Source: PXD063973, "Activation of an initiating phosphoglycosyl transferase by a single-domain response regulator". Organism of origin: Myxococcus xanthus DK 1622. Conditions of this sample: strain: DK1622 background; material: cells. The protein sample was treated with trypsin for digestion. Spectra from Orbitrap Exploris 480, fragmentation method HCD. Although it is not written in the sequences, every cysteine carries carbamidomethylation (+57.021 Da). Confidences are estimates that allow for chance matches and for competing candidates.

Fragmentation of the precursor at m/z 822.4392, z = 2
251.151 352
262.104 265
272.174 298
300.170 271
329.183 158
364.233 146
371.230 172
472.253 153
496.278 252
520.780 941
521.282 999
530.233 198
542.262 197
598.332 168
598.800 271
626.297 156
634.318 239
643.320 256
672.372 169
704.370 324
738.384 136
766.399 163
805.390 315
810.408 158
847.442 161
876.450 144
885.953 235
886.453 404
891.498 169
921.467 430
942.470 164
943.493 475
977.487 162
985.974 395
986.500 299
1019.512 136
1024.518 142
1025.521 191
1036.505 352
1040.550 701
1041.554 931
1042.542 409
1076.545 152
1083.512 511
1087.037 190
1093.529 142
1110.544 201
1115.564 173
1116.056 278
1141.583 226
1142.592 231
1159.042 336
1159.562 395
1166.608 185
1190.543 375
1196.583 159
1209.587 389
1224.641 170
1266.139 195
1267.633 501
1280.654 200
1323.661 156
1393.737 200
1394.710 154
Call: IHINPEVTDLFAFK, 90%
Mods: none
Chemical formula: C78H118N18O21
Mass error: -4.9 ppm
Matched intensity: 9%
Bonds covered: 5 of 13
Source protein: Thymidylate synthase (thyA, Q1CZU4)
Position in protein: 233-246
Measured neutral mass: 1642.864 Da
Order not fixed by the main ion series: I1-H2, P5-E6, V7-D9, L10-K14
Ion assignments: b2 (251.151), b3 (364.233), b6 (704.370), b9 (1019.512), b10-NH3 (1115.564), y10 (1166.608), y11 (1280.654), y12 (1393.737)